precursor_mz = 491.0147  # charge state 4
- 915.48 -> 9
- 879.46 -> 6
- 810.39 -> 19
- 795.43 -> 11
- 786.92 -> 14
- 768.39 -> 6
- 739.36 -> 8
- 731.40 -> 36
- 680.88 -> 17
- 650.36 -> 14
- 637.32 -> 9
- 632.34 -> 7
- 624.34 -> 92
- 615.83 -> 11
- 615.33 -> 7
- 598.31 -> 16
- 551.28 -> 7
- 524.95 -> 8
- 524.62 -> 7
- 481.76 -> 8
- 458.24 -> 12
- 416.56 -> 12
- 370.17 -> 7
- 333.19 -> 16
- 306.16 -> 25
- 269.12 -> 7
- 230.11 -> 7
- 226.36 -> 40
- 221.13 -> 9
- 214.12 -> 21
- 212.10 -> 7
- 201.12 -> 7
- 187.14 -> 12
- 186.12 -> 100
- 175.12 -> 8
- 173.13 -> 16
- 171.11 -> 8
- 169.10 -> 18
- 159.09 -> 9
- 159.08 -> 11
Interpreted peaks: 333.19 -> y(2) +WK | 598.31 -> y(4) +HQ | 624.34 -> y(10)(2+) | 416.56 -> y(10)(3+) | 680.88 -> y(11)(2+) +L | 731.40 -> y(12)(2+) +T | 795.43 -> y(13)(2+) +Q | 214.12 -> b(2) +NV | 615.33 -> y(10)-H2O(2+) | 615.83 -> y(10)-NH3(2+) | 786.92 -> y(13)-NH3(2+) | 915.48 -> y(16)-NH3(2+) | 186.12 -> a(2) | 159.08 -> int. GT | 169.10 -> int. PA | 212.10 -> int. TQ-H2O | 230.11 -> int. TQ | 650.36 -> int. PARPLD | 159.09 -> imm(W)
Sequence: NVGTQTLPARPLDHQWK - 90%
PTMs: none
Molecular formula: C87H137N27O25
Theoretical neutral mass: 1960.0279 Da
Error: +0.9 ppm
Bonds covered: 7 of 16
Protein: Serine/threonine-protein kinase MRCK gamma (CDC42BPG, Q6DT37)
Location: 714-730
Precursor neutral mass: 1960.030 Da

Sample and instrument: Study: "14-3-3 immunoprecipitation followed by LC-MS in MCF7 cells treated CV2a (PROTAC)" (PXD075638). The origin of the sample is Homo sapiens. Conditions of this sample: strain: MCF7; material: cells; extract: pan-14-3-3 immunoprecipitation. Digestion enzyme: trypsin. Spectra were recorded on Orbitrap Exploris 480 using HCD fragmentation.